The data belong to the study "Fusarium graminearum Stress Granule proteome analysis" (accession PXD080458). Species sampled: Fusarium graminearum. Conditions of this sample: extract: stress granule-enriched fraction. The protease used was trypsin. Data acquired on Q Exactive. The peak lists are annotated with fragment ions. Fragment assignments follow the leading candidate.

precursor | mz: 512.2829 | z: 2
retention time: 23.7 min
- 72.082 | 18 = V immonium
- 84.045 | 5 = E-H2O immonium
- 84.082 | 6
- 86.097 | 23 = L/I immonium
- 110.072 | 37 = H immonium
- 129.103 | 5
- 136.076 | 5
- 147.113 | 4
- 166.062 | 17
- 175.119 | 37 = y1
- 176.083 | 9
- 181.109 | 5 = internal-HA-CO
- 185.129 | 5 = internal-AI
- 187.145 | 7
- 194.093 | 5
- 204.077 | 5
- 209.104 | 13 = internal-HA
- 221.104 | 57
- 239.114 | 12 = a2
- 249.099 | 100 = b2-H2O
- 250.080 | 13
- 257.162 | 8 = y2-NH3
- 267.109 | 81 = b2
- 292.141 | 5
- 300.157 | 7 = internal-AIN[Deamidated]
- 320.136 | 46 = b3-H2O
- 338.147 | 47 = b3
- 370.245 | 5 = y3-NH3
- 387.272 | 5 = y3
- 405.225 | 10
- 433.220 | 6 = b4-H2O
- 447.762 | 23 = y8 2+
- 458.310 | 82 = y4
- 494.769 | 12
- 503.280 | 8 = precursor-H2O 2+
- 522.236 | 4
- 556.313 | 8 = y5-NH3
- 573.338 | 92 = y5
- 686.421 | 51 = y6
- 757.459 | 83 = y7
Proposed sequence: EHAIN[Deamidated]ALVR (prob. 0.99)
Formula: C44H74N14O14 | Mass error: +0.3 ppm | Bonds covered: 7 of 8 | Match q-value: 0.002 | Protein match: 60S ribosomal protein L7 (FUG_LOCUS477604, A0A4E9EIP7) | Protein positions: 279-287